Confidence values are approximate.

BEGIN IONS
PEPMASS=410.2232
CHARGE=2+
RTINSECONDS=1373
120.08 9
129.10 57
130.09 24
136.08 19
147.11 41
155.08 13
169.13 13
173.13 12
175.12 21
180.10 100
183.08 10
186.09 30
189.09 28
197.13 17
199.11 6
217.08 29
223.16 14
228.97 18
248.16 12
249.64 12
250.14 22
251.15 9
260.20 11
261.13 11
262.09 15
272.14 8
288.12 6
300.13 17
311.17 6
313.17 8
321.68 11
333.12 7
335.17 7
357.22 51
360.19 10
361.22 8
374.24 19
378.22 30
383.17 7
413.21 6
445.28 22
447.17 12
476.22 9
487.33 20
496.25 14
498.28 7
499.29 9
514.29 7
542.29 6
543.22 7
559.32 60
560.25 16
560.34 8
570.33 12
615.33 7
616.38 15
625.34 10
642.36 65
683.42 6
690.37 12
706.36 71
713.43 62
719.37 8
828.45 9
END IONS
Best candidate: IM[+15.9949]NANIK
ID confidence: 99%
Mods: oxidation on M2; Calculated mass: 818.4320 Da; Precursor error: -0.2 ppm; Bond coverage: 6 of 6; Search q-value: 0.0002; Measured neutral mass: 818.432 Da
Explained peaks:
129.10	y1-H2O
130.09	y1-NH3
147.11	y1
197.13	b2-CH4SO
260.20	y2
261.13	b2
300.13	internal NAN
311.17	b3-CH4SO
333.12	internal M[+15.9949]NA
374.24	y3
378.22	precursor-CH4SO++
445.28	y4
447.17	internal M[+15.9949]NAN
496.25	b5-CH4SO
542.29	y5-NH3
543.22	b5-NH3
559.32	y5
560.25	b5
642.36	y6-CH4SO
706.36	y6

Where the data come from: The sample: organism: Metallosphaera javensis; material: whole cells; treatment: none (host monoculture). Protease for the digest: trypsin. The instrument in this experiment was Orbitrap Exploris 480; ions were fragmented by HCD.